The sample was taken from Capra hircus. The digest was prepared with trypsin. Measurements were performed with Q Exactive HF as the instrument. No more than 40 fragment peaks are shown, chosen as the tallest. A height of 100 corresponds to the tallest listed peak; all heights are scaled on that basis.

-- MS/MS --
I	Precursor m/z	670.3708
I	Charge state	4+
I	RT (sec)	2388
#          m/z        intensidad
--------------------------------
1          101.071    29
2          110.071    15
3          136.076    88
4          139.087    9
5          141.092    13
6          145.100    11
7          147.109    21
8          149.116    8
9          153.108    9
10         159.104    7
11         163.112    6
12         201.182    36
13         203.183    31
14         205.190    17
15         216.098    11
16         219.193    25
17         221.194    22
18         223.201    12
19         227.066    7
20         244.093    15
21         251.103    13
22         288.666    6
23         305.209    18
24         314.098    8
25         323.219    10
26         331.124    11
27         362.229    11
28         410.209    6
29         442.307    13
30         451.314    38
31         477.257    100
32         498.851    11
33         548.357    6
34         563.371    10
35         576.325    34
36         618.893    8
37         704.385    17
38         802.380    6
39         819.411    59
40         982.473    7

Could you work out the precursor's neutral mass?
2677.454 Da = 4 × (m/z − 1.00728).

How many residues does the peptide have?
It has 15 residues.

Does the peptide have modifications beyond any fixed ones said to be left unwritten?
Yes, the peptide carries an iTRAQ 8-plex tag on the N-terminus, an iTRAQ 8-plex tag on K14 and an iTRAQ 8-plex tag on K15.

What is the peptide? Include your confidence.
[iTRAQ8plex]-GDVQDYSQDLQEIK[iTRAQ8plex]K[iTRAQ8plex]
Match probability: 99%

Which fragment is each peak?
[(101.071, "imm Q"), (136.076, "imm Y"), (216.098, "int(SQ)"), (305.209, "intact tag"), (331.124, "int(SQD)"), (362.229, "b1"), (442.307, "y2(2+)"), (451.314, "y1"), (477.257, "b2"), (498.851, "y3(2+)"), (563.371, "y4(2+)"), (576.325, "b3"), (618.893, "y5-17(2+)"), (704.385, "b4"), (802.380, "b5-17"), (819.411, "b5"), (982.473, "b6")]